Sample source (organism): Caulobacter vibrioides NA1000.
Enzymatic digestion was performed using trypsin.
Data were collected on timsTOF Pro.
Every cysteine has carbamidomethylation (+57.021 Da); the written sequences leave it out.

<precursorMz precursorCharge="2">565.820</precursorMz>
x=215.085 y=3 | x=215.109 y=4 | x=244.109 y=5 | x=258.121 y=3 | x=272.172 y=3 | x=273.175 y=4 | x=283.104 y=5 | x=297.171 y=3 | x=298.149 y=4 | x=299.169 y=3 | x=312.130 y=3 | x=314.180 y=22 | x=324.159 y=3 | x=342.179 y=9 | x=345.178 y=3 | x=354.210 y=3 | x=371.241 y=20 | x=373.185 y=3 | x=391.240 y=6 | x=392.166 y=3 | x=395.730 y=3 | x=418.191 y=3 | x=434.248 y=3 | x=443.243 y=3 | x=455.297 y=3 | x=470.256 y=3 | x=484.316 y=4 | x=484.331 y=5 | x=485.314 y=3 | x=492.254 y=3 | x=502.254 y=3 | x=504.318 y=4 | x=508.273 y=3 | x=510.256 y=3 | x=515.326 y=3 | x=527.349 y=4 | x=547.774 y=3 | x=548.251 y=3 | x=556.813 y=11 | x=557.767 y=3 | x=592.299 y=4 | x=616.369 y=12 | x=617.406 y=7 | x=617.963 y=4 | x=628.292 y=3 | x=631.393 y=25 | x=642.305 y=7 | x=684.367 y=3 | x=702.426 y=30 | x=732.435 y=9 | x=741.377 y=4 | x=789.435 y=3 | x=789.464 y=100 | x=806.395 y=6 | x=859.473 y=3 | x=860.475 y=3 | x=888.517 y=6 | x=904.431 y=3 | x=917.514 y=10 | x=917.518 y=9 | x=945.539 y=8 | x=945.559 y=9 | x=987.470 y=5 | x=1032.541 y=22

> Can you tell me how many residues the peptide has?
Length: 12 residues.

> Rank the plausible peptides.
- GGAGVSAFLVPR (99%)

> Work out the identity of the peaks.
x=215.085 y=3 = unknown | x=215.109 y=4 = unknown | x=244.109 y=5 = unknown | x=258.121 y=3 = unknown | x=272.172 y=3 = y2 | x=273.175 y=4 = unknown | x=283.104 y=5 = unknown | x=297.171 y=3 = unknown | x=298.149 y=4 = unknown | x=299.169 y=3 = unknown | x=312.130 y=3 = unknown | x=314.180 y=22 = unknown | x=324.159 y=3 = unknown | x=342.179 y=9 = b5 | x=345.178 y=3 = unknown | x=354.210 y=3 = y3-NH3 | x=371.241 y=20 = y3 | x=373.185 y=3 = unknown | x=391.240 y=6 = unknown | x=392.166 y=3 = unknown | x=395.730 y=3 = unknown | x=418.191 y=3 = unknown | x=434.248 y=3 = unknown | x=443.243 y=3 = unknown | x=455.297 y=3 = unknown | x=470.256 y=3 = unknown | x=484.316 y=4 = unknown | x=484.331 y=5 = y4 | x=485.314 y=3 = unknown | x=492.254 y=3 = unknown | x=502.254 y=3 = unknown | x=504.318 y=4 = unknown | x=508.273 y=3 = unknown | x=510.256 y=3 = unknown | x=515.326 y=3 = unknown | x=527.349 y=4 = unknown | x=547.774 y=3 = unknown | x=548.251 y=3 = unknown | x=556.813 y=11 = precursor-H2O 2+ | x=557.767 y=3 = unknown | x=592.299 y=4 = unknown | x=616.369 y=12 = unknown | x=617.406 y=7 = unknown | x=617.963 y=4 = unknown | x=628.292 y=3 = unknown | x=631.393 y=25 = y5 | x=642.305 y=7 = unknown | x=684.367 y=3 = unknown | x=702.426 y=30 = y6 | x=732.435 y=9 = unknown | x=741.377 y=4 = unknown | x=789.435 y=3 = unknown | x=789.464 y=100 = y7 | x=806.395 y=6 = unknown | x=859.473 y=3 = b10 | x=860.475 y=3 = unknown | x=888.517 y=6 = y8 | x=904.431 y=3 = unknown | x=917.514 y=10 = unknown | x=917.518 y=9 = unknown | x=945.539 y=8 = unknown | x=945.559 y=9 = y9 | x=987.470 y=5 = unknown | x=1032.541 y=22 = unknown
Likely also present: VDGQDLLIMK (2+, m/z 566.31): y3 391.240, y5 617.406, b6 628.292, y6 732.435, b7 741.377, y8 917.514, y9 1032.541